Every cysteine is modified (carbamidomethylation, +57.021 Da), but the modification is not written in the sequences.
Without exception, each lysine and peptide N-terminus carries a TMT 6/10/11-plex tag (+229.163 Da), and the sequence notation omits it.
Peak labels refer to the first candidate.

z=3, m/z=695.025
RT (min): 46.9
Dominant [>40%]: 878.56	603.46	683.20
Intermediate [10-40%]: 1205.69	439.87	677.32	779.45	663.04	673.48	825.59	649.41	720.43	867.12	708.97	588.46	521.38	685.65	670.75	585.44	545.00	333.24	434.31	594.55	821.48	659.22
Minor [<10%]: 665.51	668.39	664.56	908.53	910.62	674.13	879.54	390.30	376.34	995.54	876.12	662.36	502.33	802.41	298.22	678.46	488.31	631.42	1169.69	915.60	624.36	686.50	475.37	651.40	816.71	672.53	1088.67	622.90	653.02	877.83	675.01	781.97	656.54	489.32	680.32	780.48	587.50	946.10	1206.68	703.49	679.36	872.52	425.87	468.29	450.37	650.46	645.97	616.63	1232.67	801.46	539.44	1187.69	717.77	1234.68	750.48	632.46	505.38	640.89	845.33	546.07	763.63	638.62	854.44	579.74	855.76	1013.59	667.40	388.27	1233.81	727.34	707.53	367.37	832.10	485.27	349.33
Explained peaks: [(333.24, "y3 +SAR"), (434.31, "y4 +T"), (521.38, "y5 +S"), (649.41, "y6 +Q"), (720.43, "y7 +A"), (821.48, "y8 +T"), (908.53, "y9 +S"), (995.54, "y10 +S"), (1205.69, "y12 +PL"), (603.46, "y12(2+)"), (653.02, "y13(2+) +V"), (388.27, "b2 +AS"), (502.33, "b3 +N"), (665.51, "b4 +Y"), (779.45, "b5 +N"), (390.30, "b5(2+)"), (878.56, "b6 +V"), (439.87, "b6(2+)"), (1088.67, "b8 +PL"), (545.00, "b8(2+)"), (588.46, "b9(2+) +S"), (825.59, "b14(2+)"), (631.42, "y6-18"), (594.55, "y12-18(2+)"), (673.48, "b11-18(2+)"), (708.97, "b12-18(2+)"), (867.12, "b15-18(2+)"), (910.62, "b16-18(2+)"), (650.46, "y6 13C"), (780.48, "b5 13C"), (879.54, "b6 13C"), (1206.68, "y12 13C")]
Best match: ASNYNVPLSSTAQSTSAR 0.99
Mods: only the fixed ones
Molecular formula: C84[13C]4H144N25[15N]O32
Explained intensity: 56%
Protein match: Trinucleotide repeat-containing gene 6A protein (TNRC6A, Q8NDV7)
Protein positions: 1678-1695
Order not fixed by the main ion series: A1-S2, P7-L8, S16-R18

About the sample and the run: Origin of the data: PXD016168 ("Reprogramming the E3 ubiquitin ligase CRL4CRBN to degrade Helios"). The sample was obtained from Homo sapiens. Sample conditions: run type: fraction series; strain: Jurkat; material: cells; health: T-cell acute lymphoblastic leukemia cell line; time: 4 hours; tmt channels: vehicle (DMSO) x3, ALV1 1 µM, ALV2 1 µM; fraction: 15. Digestion protease: trypsin. The instrument was Orbitrap Fusion Lumos, and the fragmentation method was CID. Expect fragment mass errors of up to 0.5 m/z.